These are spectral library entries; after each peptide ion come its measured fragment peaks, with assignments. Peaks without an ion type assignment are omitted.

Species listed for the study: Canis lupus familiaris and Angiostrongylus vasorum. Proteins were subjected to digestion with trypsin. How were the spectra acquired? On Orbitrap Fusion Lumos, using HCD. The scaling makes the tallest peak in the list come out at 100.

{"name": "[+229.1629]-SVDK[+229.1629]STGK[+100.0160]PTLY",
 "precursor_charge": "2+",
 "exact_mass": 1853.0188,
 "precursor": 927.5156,
 "data": [[182.08, 4, "y1"], [230.17, 38, "whole tag"], [289.21, 4, "a1"], [294.18, 13, "int PTL-H2O"], [295.16, 12, "y2"], [312.19, 6, "int PTL"], [317.20, 16, "b1"], [388.28, 6, "a2"], [416.27, 7, "b2"], [493.26, 12, "y4"], [531.30, 45, "b3"], [538.82, 11, "b6(2+)"], [567.33, 21, "b7(2+)"], [603.37, 3, "int K[+229.1629]STG"], [672.38, 7, "b8-H2O(2+)"], [681.39, 100, "b8(2+)"], [729.91, 12, "b9(2+)"], [771.43, 30, "b10-H2O(2+)"], [780.44, 24, "b10(2+)"], [836.98, 5, "b11(2+)"], [860.56, 3, "a4"], [888.55, 11, "b4"], [918.51, 6, "prec-H2O(2+)"], [947.59, 3, "a5"], [975.59, 8, "b5"], [1048.64, 5, "a6"], [1058.62, 4, "b6-H2O"], [1076.63, 7, "b6"], [1105.66, 3, "a7"], [1115.64, 4, "b7-H2O"], [1133.65, 21, "b7"], [1323.73, 4, "y9"], [1333.77, 30, "a8"], [1343.75, 3, "b8-H2O"], [1361.76, 24, "b8"]]}
Confidence: 0.90

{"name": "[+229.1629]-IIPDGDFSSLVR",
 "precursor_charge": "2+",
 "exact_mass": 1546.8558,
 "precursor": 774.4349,
 "data": [[112.09, 5, "immonium R-NH3"], [120.08, 13, "immonium F"], [175.12, 36, "y1"], [201.12, 16, "int SL"], [230.17, 100, "whole tag"], [257.16, 8, "y2-NH3"], [315.26, 46, "a1"], [343.25, 79, "b1"], [385.13, 12, "int PDGD"], [428.34, 9, "a2"], [456.34, 50, "b2"], [668.41, 12, "b4"], [708.40, 59, "y6"], [840.46, 26, "b6"], [880.45, 51, "y8"], [987.54, 8, "b7"], [1075.50, 10, "y10-NH3"], [1092.53, 75, "y10"], [1161.60, 10, "b9"], [1205.61, 28, "y11"]]}
Confidence: 0.99

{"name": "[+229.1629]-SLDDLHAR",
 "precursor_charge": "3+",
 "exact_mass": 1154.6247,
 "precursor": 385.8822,
 "data": [[110.07, 62, "immonium H"], [158.09, 13, "y1-NH3"], [175.12, 79, "y1"], [181.11, 7, "int HA-CO"], [192.11, 87, "y3(2+)"], [209.10, 20, "int HA"], [229.13, 14, "y2-NH3"], [230.17, 40, "whole tag"], [246.16, 100, "y2"], [251.15, 14, "int LH"], [289.21, 13, "a1"], [317.20, 56, "b1"], [366.19, 19, "y3-NH3"], [383.21, 64, "y3"], [402.29, 10, "a2"], [430.29, 31, "b2"], [496.30, 15, "y4"], [545.31, 70, "b3"], [611.33, 7, "y5"], [660.34, 94, "b4"], [773.42, 9, "b5"]]}
Confidence: 0.99

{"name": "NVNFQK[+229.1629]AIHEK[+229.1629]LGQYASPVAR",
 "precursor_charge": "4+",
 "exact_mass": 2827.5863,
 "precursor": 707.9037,
 "data": [[110.07, 13, "immonium H"], [120.08, 11, "immonium F"], [175.12, 30, "y1"], [186.12, 96, "a2"], [214.12, 37, "b2"], [230.17, 65, "whole tag"], [328.16, 15, "b3"], [425.25, 7, "y4-NH3"], [442.28, 12, "y4"], [475.23, 7, "b4"], [507.78, 7, "b7-NH3(2+)"], [529.31, 17, "y5"], [557.36, 8, "int QK[+229.1629]A"], [562.31, 16, "y13(3+)"], [600.35, 21, "y6"], [624.37, 6, "int HEK[+229.1629]"], [633.39, 10, "int FQK[+229.1629]"], [709.92, 21, "y11(2+)"], [742.77, 18, "y16(3+)"], [763.41, 20, "y7"], [774.44, 33, "y12(2+)"], [785.46, 15, "y17(3+)"], [834.48, 32, "y18(3+)"], [842.97, 89, "y13(2+)"], [872.50, 56, "y19(3+)"], [872.83, 100, "y19(3+) 13C"], [891.47, 8, "y8"], [899.51, 21, "y14(2+)"], [935.03, 16, "y15(2+)"], [935.53, 30, "y15(2+) 13C"], [948.49, 41, "y9"], [960.55, 10, "b6"], [1031.58, 13, "b7"], [1061.58, 24, "y10"]]}
Confidence: 0.99

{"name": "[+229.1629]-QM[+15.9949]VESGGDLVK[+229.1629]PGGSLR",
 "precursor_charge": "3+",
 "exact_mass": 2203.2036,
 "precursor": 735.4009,
 "data": [[175.12, 21, "y1"], [230.17, 35, "whole tag"], [288.20, 7, "y2"], [299.13, 3, "int PGGS"], [317.11, 3, "int SGGD"], [472.30, 9, "y7(2+)"], [489.28, 3, "y5"], [521.83, 8, "y8(2+)"], [569.30, 12, "y6-NH3"], [569.36, 3, "y9-H2O(2+)"], [570.42, 7, "int LVK[+229.1629]"], [578.37, 66, "y9(2+)"], [586.33, 64, "y6"], [635.89, 7, "y10(2+)"], [664.40, 5, "y11(2+)"], [692.91, 19, "y12(2+)"], [727.42, 4, "y13-H2O(2+)"], [791.94, 22, "y14-H2O(2+)"], [800.94, 74, "y14(2+)"], [841.47, 3, "y15-H2O(2+)"], [850.48, 100, "y15(2+)"], [926.56, 8, "y7-NH3"], [943.59, 19, "y7"], [1015.56, 11, "b16(2+)"], [1025.63, 4, "y8-NH3"], [1042.65, 10, "y8"], [1155.73, 6, "y9"], [1270.77, 4, "y10"], [1384.81, 9, "y12"], [1471.84, 14, "y13"], [1582.87, 4, "y14-H2O"], [1600.88, 7, "y14"]]}
Confidence: 0.90